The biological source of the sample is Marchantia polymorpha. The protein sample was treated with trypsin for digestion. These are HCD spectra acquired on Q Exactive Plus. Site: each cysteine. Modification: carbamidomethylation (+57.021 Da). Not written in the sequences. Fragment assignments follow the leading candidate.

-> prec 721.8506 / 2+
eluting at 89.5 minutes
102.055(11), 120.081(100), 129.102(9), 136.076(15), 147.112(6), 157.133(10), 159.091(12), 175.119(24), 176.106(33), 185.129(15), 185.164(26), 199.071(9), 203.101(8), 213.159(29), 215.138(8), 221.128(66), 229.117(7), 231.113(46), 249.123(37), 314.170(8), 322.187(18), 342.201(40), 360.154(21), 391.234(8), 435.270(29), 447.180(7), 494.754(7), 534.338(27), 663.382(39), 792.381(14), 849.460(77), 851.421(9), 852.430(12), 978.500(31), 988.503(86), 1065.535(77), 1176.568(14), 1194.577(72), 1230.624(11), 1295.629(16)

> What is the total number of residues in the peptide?
Peptide length = 11 residues.

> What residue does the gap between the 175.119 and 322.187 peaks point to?
Peak-to-peak difference 147.068; matches phenylalanine (F), residue mass 147.068.

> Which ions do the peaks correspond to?
| m/z | ion |
|---|---|
| 175.119 | y(1) +R |
| 322.187 | y(2) +F |
| 435.270 | y(3) +L |
| 534.338 | y(4) +V |
| 663.382 | y(5) +E |
| 849.460 | y(6) +W |
| 978.500 | y(7) +E |
| 1065.535 | y(8) +S |
| 1194.577 | y(9) +E |
| 1295.629 | y(10) +T |
| 249.123 | b(2) +FT |
| 1176.568 | y(9)-H2O |
| 231.113 | b(2)-H2O |
| 360.154 | b(3)-H2O |
| 221.128 | a(2) |
| 185.164 | internal VL-CO |
| 213.159 | internal VL |
| 229.117 | internal EV |
| 342.201 | internal EVL |
| 102.055 | imm E |
| 120.081 | imm F |
| 159.091 | imm W |

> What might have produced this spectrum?
FTESEWEVLFR
Certainty: 99%
Other candidates: nothing close

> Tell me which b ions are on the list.
b2.